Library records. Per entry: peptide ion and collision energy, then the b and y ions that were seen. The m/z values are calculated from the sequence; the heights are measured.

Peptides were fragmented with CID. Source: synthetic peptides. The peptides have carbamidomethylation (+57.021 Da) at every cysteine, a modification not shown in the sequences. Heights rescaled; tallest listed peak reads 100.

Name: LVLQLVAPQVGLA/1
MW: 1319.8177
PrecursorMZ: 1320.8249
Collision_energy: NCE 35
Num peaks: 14
567.386 4 b5
584.340 71 y6
655.377 26 y7
666.455 5 b6
737.492 28 b7
754.446 4 y8
834.545 2 b8
867.530 3 y9
962.603 16 b9
995.588 3 y10
1061.672 79 b10
1108.672 6 y11
1118.693 22 b11
1231.777 100 b12

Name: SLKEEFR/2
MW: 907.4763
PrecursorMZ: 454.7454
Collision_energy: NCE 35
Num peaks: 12
175.119 3 y1
201.123 5 b2
322.187 52 y2
329.218 2 b3
354.687 100 y5^2+
411.229 11 y6^2+
451.230 1 y3
458.261 2 b4
580.273 60 y4
587.304 23 b5
708.367 44 y5
734.372 1 b6

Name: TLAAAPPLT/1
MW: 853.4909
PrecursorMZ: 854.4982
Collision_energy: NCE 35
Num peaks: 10
330.202 3 y3
427.255 100 y4
428.250 3 b5
498.292 6 y5
525.303 2 b6
569.329 2 y6
622.356 1 b7
640.366 3 y7
735.440 31 b8
753.451 1 y8

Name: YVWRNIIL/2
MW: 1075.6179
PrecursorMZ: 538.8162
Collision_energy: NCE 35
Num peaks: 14
245.186 12 y2
263.139 8 b2
358.270 1 y3
407.750 4 y6^2+
416.727 44 b6^2+
449.218 2 b3
472.313 4 y4
473.269 100 b7^2+
605.319 5 b4
628.414 2 y5
719.362 2 b5
814.493 20 y6
832.446 45 b6
945.531 17 b7

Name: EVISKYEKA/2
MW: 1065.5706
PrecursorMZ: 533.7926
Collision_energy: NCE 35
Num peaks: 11
218.150 18 y2
229.118 36 b2
363.195 9 y6^2+
419.737 82 y7^2+
469.271 27 y8^2+
489.269 36 b8^2+
510.256 36 y4
638.351 18 y5
725.383 91 y6
838.467 100 y7
849.435 18 b7

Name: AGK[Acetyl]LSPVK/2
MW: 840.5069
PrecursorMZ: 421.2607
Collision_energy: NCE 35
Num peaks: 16
129.066 3 b2
147.113 6 y1
246.181 2 y2
299.171 99 b3
343.234 34 y3
348.208 1 b7^2+
357.231 57 y6^2+
385.742 27 y7^2+
412.255 61 b4
430.266 57 y4
499.287 13 b5
543.350 100 y5
596.340 1 b6
695.409 14 b7
713.456 6 y6
770.477 2 y7

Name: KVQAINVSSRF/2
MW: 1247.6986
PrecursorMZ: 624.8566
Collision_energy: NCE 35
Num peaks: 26
228.171 10 b2
322.187 4 y2
327.700 1 b6^2+
356.229 5 b3
409.219 11 y3
411.727 4 y7^2+
420.751 3 b8^2+
427.266 8 b4
447.246 1 y8^2+
464.267 3 b9^2+
496.251 37 y4
511.275 7 y9^2+
540.350 24 b5
542.317 71 b10^2+
560.809 6 y10^2+
595.320 26 y5
654.393 5 b6
709.363 75 y6
753.462 13 b7
822.447 47 y7
840.494 6 b8
893.484 74 y8
927.526 2 b9
1021.543 100 y9
1083.627 1 b10
1120.611 51 y10

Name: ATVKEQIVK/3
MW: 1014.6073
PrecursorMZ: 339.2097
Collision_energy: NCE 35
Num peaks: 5
173.092 11 b2
359.265 1 y3
372.734 5 y6^2+
422.269 100 y7^2+
472.792 21 y8^2+

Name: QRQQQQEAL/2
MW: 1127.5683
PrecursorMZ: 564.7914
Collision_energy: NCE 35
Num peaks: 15
203.139 5 y2
285.167 4 b2
332.182 3 y3
399.204 5 b6^2+
413.226 2 b3
460.240 7 y4
463.726 34 b7^2+
499.244 100 b8^2+
500.762 2 y8^2+
541.284 16 b4
588.299 5 y5
669.343 11 b5
797.401 8 b6
844.416 3 y7
926.444 7 b7

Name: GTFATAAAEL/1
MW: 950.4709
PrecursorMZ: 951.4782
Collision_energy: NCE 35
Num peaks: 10
474.256 5 y5
478.230 5 b5
549.267 7 b6
575.304 5 y6
620.304 15 b7
646.341 3 y7
691.341 37 b8
793.409 2 y8
820.384 100 b9
894.457 2 y9